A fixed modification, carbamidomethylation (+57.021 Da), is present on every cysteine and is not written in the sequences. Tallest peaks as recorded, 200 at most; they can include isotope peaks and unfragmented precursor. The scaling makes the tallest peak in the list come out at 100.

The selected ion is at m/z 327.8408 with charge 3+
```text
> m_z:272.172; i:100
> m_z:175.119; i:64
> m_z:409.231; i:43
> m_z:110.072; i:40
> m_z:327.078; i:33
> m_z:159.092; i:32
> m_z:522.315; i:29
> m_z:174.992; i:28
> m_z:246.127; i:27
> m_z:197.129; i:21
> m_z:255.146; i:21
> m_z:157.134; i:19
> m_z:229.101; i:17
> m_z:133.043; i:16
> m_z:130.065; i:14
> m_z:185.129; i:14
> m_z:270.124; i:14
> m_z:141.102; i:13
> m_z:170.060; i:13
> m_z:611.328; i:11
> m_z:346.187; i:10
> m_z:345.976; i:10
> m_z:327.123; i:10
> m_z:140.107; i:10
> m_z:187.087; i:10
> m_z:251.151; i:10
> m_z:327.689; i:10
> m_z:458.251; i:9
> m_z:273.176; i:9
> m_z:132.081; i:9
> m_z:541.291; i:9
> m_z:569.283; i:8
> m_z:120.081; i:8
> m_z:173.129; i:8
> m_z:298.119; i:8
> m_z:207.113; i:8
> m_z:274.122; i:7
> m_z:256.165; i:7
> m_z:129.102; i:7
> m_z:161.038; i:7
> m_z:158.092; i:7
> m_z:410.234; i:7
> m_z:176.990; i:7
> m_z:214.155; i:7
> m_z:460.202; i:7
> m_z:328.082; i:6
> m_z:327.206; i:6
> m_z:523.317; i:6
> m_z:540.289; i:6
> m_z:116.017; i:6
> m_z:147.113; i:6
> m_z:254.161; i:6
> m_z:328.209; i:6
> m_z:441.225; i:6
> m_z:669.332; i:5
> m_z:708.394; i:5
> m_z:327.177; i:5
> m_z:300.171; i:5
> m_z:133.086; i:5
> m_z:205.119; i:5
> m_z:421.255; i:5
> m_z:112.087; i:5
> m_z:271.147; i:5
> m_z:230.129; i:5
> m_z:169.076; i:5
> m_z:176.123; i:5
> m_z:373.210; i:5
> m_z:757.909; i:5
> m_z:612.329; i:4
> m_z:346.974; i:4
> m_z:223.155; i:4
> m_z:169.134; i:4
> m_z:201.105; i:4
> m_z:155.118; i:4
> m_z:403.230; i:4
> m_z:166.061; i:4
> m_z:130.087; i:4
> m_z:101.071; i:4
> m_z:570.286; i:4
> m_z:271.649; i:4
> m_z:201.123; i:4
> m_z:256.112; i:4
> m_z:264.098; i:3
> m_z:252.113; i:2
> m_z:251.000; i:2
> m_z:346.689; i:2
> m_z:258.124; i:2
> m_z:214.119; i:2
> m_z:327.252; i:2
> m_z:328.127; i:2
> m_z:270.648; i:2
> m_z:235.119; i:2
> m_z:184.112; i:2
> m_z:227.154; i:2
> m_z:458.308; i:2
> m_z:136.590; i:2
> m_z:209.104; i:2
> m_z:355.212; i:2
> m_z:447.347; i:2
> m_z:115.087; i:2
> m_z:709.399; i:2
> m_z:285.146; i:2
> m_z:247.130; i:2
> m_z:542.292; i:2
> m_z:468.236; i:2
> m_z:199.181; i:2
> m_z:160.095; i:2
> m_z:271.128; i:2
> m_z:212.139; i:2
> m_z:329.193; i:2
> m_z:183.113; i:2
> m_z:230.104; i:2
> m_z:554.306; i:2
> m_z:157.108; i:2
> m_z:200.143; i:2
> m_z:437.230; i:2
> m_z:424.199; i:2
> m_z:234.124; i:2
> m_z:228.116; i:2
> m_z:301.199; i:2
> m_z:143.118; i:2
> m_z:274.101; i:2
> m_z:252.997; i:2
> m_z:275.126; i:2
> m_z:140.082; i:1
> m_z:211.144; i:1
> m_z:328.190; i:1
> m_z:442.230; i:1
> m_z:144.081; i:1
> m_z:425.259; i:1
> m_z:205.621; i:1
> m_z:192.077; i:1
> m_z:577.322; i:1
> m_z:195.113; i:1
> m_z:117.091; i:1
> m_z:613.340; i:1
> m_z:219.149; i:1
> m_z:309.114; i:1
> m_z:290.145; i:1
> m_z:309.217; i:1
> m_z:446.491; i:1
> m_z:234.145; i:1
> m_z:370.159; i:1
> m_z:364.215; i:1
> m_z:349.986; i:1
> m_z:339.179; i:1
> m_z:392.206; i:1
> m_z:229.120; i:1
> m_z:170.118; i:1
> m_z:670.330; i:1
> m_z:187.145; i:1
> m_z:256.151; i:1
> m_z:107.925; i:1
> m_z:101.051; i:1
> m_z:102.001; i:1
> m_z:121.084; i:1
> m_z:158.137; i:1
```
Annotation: 175.119 is y1+ +R; 272.172 is y2+ +P; 136.590 is y2++; 409.231 is y3+ +H; 205.119 is y3++; 522.315 is y4+ +I; 708.394 is y5+ +W; 274.122 is b2+ +CL; 460.202 is b3+ +W; 157.108 is y1-H2O+; 158.092 is y1-NH3+; 254.161 is y2-H2O+; 255.146 is y2-NH3+; 392.206 is y3-NH3+; 346.187 is y5-NH3++; 256.112 is b2-H2O+; 133.043 is a1+; 246.127 is a2+; 223.155 is internal IH-CO; 235.119 is internal HP; 251.151 is internal IH; 300.171 is internal LW; 437.230 is internal WIH; 110.072 is imm. H; 112.087 is imm. R-NH3; 159.092 is imm. W; 160.095 is imm. W iso1; 176.123 is y1+ iso1; 205.621 is y3++ iso1; 247.130 is a2+ iso1; 256.151 is y2-NH3+ iso1; 273.176 is y2+ iso1; 275.126 is b2+ iso1; 346.689 is y5-NH3++ iso1; 410.234 is y3+ iso1; 523.317 is y4+ iso1; 709.399 is y5+ iso1
Rank 1: CLWIHPR
How sure: 99%
Chemical formula: C45H68N14O9S
Monoisotopic mass: 980.5014 Da
Precursor mass error: -0.9 ppm
Matched intensity: 46%
Backbone bonds with an ion: 5 of 6
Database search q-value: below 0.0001
Taxon: Homo sapiens
Neutral mass: 980.501 Da

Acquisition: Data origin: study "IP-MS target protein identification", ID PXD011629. The sample: material: SDS-PAGE gel band of immunoprecipitate; treatment: immunoprecipitation with monoclonal antibody; extract: antibody pull-down, in-gel digest. Enzyme used for proteolysis: trypsin. Peptide fragmentation: HCD.